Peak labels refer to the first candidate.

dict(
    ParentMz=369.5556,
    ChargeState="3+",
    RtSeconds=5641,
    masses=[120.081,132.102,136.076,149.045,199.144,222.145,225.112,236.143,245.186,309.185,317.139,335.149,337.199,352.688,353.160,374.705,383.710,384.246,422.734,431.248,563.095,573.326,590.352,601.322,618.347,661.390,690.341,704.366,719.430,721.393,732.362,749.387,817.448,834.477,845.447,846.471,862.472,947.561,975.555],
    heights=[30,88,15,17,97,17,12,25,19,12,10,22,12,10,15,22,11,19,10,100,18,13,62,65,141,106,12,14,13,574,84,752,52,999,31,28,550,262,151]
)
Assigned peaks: 132.102 -> y1 | 245.186 -> y2 | 384.246 -> b3 | 236.143 -> b4(2+) | 618.347 -> b5 | 749.387 -> b6 | 862.472 -> b7 | 975.555 -> b8 | 601.322 -> b5-17 | 732.362 -> b6-17 | 845.447 -> b7-17 | 422.734 -> b7-18(2+) | 590.352 -> a5 | 721.393 -> a6 | 834.477 -> a7 | 947.561 -> a8 | 120.081 -> Imm-F
First choice: RARSFMILI, probability 0.99
Modified residues: none
Mass error: +1.8 ppm
Matched intensity: 86%
Protein match: GTPase IMAP family member 4 (GIMAP4, Q9NUV9)
Protein positions: 144-152
Organism: Homo sapiens
Residues whose order the peaks leave open: R1-R3

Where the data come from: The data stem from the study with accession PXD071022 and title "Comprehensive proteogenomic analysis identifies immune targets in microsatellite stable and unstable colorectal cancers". The analysed material came from Homo sapiens. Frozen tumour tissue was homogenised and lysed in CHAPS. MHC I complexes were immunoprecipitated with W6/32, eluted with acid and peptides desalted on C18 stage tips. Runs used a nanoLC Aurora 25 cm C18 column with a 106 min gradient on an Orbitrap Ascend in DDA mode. Recorded for this sample: material: primary tumor tissue (colon); clinical group: colorectal adenocarcinoma; extract: HLA class I peptides (W6/32 immunoprecipitation). The peptides were not produced by a protease digestion step. Which instrument? Orbitrap Ascend.